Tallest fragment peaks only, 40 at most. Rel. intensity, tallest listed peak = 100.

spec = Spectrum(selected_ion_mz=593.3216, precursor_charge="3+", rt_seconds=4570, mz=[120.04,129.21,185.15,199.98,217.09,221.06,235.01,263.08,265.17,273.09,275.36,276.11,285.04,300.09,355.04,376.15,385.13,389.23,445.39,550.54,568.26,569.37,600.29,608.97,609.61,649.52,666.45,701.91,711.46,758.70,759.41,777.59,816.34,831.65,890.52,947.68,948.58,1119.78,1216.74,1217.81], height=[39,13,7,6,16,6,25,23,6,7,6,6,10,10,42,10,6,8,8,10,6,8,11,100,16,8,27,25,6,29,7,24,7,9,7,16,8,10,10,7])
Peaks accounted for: 275.36: y2, 550.54: y5, 276.11: y5++, 649.52: y6, 777.59: y8, 389.23: y8++, 890.52: y9, 947.68: y10, 1119.78: y12, 1216.74: y13, 608.97: y13++, 666.45: y14++, 701.91: y15++, 758.70: y16++, 263.08: b2, 376.15: b3, 831.65: b8, 129.21: y1-H2O, 759.41: y8-H2O, 600.29: y13-H2O++ or y13-NH3++, 120.04: immonium F, 948.58: y10 13C, 1217.81: y13 13C
Leading candidate: FDLADPTAGLGAVGAFKK
Probability: 99%
Modified residues: none
Chemical formula: C82H128N20O24
Calculated monoisotopic mass: 1776.9410 Da
Observed mass: 1776.943 Da
Peptide ends: one end was not made by the enzyme
Stretches of unproven order: F1-D2, T7-A8, G11-A12, G14-F16

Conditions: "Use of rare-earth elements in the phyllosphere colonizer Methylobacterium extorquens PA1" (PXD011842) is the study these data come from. Species sampled: Methylorubrum extorquens PA1. Conditions of this sample: strain: PA1; material: bacterial cells. For digestion, trypsin was used. Instrument = Orbitrap Fusion; fragmentation = HCD. The fragment scans are low resolution (about ±0.5 m/z).